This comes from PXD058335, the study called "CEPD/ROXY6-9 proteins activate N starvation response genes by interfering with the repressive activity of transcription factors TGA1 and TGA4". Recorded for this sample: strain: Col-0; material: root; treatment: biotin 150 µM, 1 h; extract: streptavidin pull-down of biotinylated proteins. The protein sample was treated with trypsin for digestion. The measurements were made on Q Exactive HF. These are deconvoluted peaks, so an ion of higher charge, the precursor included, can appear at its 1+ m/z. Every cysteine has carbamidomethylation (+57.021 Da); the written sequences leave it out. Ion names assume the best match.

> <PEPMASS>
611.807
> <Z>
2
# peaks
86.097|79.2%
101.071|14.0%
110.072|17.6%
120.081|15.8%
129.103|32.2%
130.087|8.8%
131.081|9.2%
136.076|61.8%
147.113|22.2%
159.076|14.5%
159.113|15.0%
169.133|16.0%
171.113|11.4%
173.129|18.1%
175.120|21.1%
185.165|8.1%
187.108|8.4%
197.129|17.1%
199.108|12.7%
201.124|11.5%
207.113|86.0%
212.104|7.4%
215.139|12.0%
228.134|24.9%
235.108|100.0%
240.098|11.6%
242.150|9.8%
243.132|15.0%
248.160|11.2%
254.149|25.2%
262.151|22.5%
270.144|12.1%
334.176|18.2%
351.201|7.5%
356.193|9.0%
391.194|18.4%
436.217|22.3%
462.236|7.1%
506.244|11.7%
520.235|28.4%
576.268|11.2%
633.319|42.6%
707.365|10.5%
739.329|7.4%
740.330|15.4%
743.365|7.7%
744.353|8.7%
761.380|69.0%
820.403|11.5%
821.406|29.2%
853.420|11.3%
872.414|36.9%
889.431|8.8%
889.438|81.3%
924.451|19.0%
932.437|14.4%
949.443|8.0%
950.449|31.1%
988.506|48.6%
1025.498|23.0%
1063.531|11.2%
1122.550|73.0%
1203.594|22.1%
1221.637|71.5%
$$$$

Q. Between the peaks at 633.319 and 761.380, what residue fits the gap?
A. A residue mass of 128.059, that of glutamine (Q), matches the observed gap of 128.061.

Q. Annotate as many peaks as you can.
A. 86.097 -> imm. L/I | 101.071 -> imm. Q | 136.076 -> imm. Y | 175.120 -> y1 | 207.113 -> a2 | 215.139 -> internal LE-CO | 228.134 -> internal VQ | 235.108 -> b2 | 242.150 -> internal QL | 243.132 -> internal LE | 262.151 -> y2 | 334.176 -> b3 | 356.193 -> internal VQQ | 391.194 -> y3 | 436.217 -> y7-H2O++ | 462.236 -> b4 | 520.235 -> y4 | 633.319 -> y5 | 743.365 -> y6-H2O | 744.353 -> y6-NH3 | 761.380 -> y6 | 872.414 -> y7-NH3 | 889.438 -> y7 | 988.506 -> y8

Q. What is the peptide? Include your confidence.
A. AYVQQLEESR (0.99)

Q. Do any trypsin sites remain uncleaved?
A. Missed sites: 0.

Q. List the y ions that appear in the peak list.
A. y1, y2, y3, y4, y5, y6, y7 and y8.